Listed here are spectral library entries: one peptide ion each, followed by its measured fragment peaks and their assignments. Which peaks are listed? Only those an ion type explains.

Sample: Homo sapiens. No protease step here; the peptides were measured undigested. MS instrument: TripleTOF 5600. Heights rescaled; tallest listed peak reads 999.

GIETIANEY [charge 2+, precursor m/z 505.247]
136.076 398 imm(Y)
143.117 999 a2
171.116 366 b2
182.079 327 y1
293.116 371 y2-H2O
300.157 216 b3
311.118 153 y2
315.125 427 int(ANE)
383.195 284 b4-H2O
401.201 308 b4
425.166 192 y3
479.180 149 y4-NH3
486.298 182 a5
496.201 434 y4
496.278 406 b5-H2O
514.293 169 b5
567.324 271 b6-H2O
585.331 150 b6
710.350 158 y6
810.375 279 b8-H2O
828.405 198 b8
ID confidence: very strong

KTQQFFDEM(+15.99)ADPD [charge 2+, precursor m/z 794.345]
120.080 75 imm(F)
212.138 29 b2-H2O
213.085 53 y2-H2O
219.077 24 int(M(+15.99)A)
231.095 999 y2
245.077 32 int(DE)
277.089 24 int(EM(+15.99))
334.106 27 int(M(+15.99)AD)
346.124 92 y3
358.171 30 int(TQQ)
374.102 28 int(DEM(+15.99)-H2O)
392.114 42 int(DEM(+15.99))
410.175 31 int(FFD)
469.237 28 b4-NH3
505.239 24 int(TQQF)
633.333 63 b5
679.294 40 b11^2+
763.398 24 b6-NH3
780.400 63 b6
877.433 32 b7-H2O
895.437 114 b7
1006.459 29 b8-H2O
1024.480 112 b8
1242.562 47 b10
1293.564 104 b11-CH4SO
1339.575 26 b11-H2O
1357.565 225 b11
ID confidence: very strong